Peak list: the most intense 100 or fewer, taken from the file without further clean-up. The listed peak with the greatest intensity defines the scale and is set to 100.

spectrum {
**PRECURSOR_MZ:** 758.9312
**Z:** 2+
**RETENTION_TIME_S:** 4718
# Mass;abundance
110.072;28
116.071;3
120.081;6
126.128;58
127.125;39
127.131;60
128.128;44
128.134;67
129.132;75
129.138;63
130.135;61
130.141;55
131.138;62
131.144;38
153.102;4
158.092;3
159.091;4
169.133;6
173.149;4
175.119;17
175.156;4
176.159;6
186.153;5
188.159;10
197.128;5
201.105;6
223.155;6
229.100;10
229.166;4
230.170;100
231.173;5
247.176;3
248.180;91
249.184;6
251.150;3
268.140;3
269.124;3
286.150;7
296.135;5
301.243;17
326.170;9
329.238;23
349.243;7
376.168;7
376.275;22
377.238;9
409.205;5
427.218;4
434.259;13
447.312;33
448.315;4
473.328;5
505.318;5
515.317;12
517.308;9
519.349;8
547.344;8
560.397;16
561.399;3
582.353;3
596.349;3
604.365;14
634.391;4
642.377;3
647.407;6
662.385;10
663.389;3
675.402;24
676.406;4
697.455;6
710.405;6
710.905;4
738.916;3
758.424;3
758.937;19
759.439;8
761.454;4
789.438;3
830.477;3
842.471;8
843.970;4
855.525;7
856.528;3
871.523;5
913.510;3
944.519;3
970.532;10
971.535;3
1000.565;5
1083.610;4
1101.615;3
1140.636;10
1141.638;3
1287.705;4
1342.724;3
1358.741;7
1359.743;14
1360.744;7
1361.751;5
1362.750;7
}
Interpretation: [TMT6plex]-FGIGAPVETIQR
Confidence: 99%
Modified residues: a TMT 6/10/11-plex tag on the N-terminus | Calculated mass: 1515.8612 Da | Error: -8.8 ppm | Matched intensity: 66% | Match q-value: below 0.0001 | Order not fixed by the main ion series: P6-V7, I10-Q11
Assigned peaks:
120.081 imm F
126.128 reporter ion
127.125 reporter ion
127.131 reporter ion
128.128 reporter ion
128.134 reporter ion
129.132 reporter ion
129.138 reporter ion
130.135 reporter ion
130.141 reporter ion
131.138 reporter ion
131.144 reporter ion
158.092 y1-NH3
175.119 y1
230.170 intact tag
231.173 intact tag isotope
286.150 y2-NH3
326.170 internal PVE
349.243 a1
377.238 b1
427.218 internal PVET
434.259 b2
517.308 y4
519.349 a3
547.344 b3
604.365 b4
647.407 a5
675.402 b5
676.406 b5 isotope
758.937 precursor^2
759.439 precursor^2 isotope
842.471 y7
871.523 b7
913.510 y8
970.532 y9
971.535 y9 isotope
1000.565 b8
1083.610 y10
1101.615 b9
1140.636 y11
1141.638 y11 isotope

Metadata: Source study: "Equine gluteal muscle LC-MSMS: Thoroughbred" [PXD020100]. Sample organism: Equus caballus. The study asks which muscle proteins and pathways underlie susceptibility to recurrent exertional rhabdomyolysis in Thoroughbred racehorses. Gluteus medius biopsies from race-trained mares taken after exercise were compared between healthy controls and RER-susceptible horses (between episodes) by TMT-labelled quantitative proteomics; dantrolene-treated susceptible horses were studied by RNA-seq. The single deposited run is a merged TMT11 multiplex containing all samples. Snap-frozen gluteus medius lysed in RIPA with protease inhibitors, FASP trypsin digestion, TMT11 labelling, fractionation, 125 min PepMap RSLC nanoLC, Q Exactive HF-X, top-20 HCD (120k MS1, 45k MS2). Conditions of this sample: strain: Thoroughbred; material: gluteus medius muscle; mixed groups: 5 RER-susceptible and 5 control horses in one TMT11 multiplex. The protease used was trypsin.